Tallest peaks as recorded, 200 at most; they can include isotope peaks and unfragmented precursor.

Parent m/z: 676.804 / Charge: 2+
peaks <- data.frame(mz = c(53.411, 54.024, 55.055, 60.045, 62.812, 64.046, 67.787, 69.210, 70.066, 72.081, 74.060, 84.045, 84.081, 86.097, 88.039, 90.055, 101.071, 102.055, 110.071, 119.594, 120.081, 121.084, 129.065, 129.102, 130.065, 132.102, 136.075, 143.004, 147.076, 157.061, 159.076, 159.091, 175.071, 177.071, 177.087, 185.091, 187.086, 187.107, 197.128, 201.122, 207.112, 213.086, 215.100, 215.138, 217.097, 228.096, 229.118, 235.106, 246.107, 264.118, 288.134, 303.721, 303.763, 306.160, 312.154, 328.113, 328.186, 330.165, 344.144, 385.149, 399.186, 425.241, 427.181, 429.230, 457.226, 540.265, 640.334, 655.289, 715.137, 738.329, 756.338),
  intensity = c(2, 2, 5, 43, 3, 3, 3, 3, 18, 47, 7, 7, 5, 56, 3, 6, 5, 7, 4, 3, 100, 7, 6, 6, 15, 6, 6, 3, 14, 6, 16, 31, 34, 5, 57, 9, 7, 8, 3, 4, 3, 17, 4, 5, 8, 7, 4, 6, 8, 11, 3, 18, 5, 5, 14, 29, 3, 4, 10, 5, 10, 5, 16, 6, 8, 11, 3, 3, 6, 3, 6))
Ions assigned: 90.055 y(1)+, 177.087 y(2)+, 264.118 y(3)+, 213.086 b(2)+, 328.113 b(3)+, 427.181 b(4)+, 540.265 b(5)+, 655.289 b(6)+, 756.338 b(7)+, 159.076 y(2)-H2O+, 246.107 y(3)-H2O+, 738.329 b(7)-H2O+, 88.039 a(1)+, 185.091 a(2)+, 399.186 a(4)+, 147.076 internal-SS-CO, 157.061 internal-SS-H2O, 175.071 internal-SS, 187.107 internal-DV-CO, 201.122 internal-LD-CO, 207.112 internal-FS-CO, 215.100 internal-DV, 217.097 internal-FS-H2O, 229.118 internal-LD, 235.106 internal-FS, 288.134 internal-TW, 312.154 internal-PDV, 328.186 internal-DVL, 330.165 internal-LDT, 425.241 internal-PDVL, 429.230 internal-VLDT, 60.045 Imm-S, 70.066 Imm-P, 72.081 Imm-V, 74.060 Imm-T, 86.097 Imm-L/I, 120.081 Imm-F, 159.091 Imm-W, 121.084 Imm-F iso1
Candidate sequences:
* DPDVLDTWFSSA	99%
PTMs: none | Calculated mass: 1351.5932 Da | Bond coverage: 9 of 11 | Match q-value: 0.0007 | Protein match: Valine--tRNA ligase (valS, A0A3F3GZL7) | Position in protein: 455-466 | Measured neutral mass: 1351.593 Da | Cleavage: one end was not made by the enzyme

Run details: The biological source of the sample is Fructobacillus tropaeoli. The sample: strain: CRL 2034; material: cell-free extract; medium: MRSf; time: 24 h growth; extract: size-exclusion chromatography selenium peak fraction, trypsin digest. Enzymatic digestion was performed using trypsin. Fragmentation: HCD; instrument: Q Exactive HF.